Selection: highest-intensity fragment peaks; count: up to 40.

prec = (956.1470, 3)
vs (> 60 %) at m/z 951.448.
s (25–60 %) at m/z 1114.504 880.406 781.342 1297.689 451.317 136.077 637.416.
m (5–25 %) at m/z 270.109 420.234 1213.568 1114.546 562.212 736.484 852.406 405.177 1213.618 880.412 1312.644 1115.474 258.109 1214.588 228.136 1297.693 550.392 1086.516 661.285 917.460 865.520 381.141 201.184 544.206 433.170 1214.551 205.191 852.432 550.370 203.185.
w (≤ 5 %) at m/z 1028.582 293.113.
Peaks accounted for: y1 (451.317) | y2 (550.392) | y3 (637.416) | y4 (736.484) | y5 (865.520) | y6 (1028.582) | y9 (1297.693) | b1 (420.234) | b5 (781.342) | b6 (880.412) | b7 (951.448) | b8 (1114.504) | b9 (1213.568) | b10 (1312.644) | a8 (1086.516) | internal VQ (228.136) | internal QE (258.109) | internal PGD (270.109) | internal YE (293.113) | internal PGDY (433.170) | internal PGDYE (562.212) | immonium Y (136.077)
What it could be:
  (itraq8)-DGSC(cam)GVAYVVQEPGDYEVSVK(itraq8)	almost certain
Mass error: -4.3 ppm; Explained intensity: 69%; Backbone bonds with an ion: 14 of 20; Protein's organism: Felis catus; Precursor neutral mass: 2865.419 Da; Residues whose order the peaks leave open: G2-G5, Q11-E12, P13-D15

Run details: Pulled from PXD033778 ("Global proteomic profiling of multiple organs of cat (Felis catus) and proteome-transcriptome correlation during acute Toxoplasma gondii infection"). The biological source of the sample is Felis catus. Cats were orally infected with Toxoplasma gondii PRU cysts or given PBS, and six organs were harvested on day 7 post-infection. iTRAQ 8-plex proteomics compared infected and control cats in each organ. The proteins had been digested by trypsin. Mass spectrometer: TripleTOF 5600.